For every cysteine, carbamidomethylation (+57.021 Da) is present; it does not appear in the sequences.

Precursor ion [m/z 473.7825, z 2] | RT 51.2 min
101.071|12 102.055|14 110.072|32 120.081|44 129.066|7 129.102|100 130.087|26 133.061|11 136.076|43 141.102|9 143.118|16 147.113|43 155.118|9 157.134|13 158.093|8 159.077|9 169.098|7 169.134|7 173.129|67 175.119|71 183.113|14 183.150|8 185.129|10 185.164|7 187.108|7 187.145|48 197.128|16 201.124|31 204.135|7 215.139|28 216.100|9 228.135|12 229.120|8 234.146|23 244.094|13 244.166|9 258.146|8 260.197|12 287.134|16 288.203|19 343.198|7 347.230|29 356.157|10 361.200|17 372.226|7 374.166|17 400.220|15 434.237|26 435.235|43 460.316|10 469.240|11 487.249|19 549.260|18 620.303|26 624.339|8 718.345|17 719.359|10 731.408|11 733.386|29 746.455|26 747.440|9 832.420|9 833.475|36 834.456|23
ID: LSGSAAIISK
Certainty: 0.99
Modified residues: none
Formula: C41H75N11O14
Monoisotopic mass: 945.5495 Da
Mass error: +1.0 ppm
Matched intensity: 35%
Protein: ADP/ATP translocase (DPMN_023716, A0A9D4RBM8)
Protein positions: 20-29
Neutral mass: 945.550 Da
Order not fixed by the main ion series: S4-A6
What each peak is: {"147.113": "y1", "234.146": "y2", "347.230": "y3", "460.316": "y4", "833.475": "y9", "201.124": "b2", "258.146": "b3", "487.249": "b6", "129.102": "y1-18", "130.087": "y1-17", "183.113": "b2-18", "469.240": "b6-18", "173.129": "a2", "216.100": "internal GSA", "287.134": "internal GSAA", "343.198": "internal SAAI"}

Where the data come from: The origin of the sample is Dreissena rostriformis bugensis. Recorded for this sample: material: digestive gland. Enzymatic digestion was performed using trypsin. The experiment used Q Exactive HF-X as its mass spectrometer.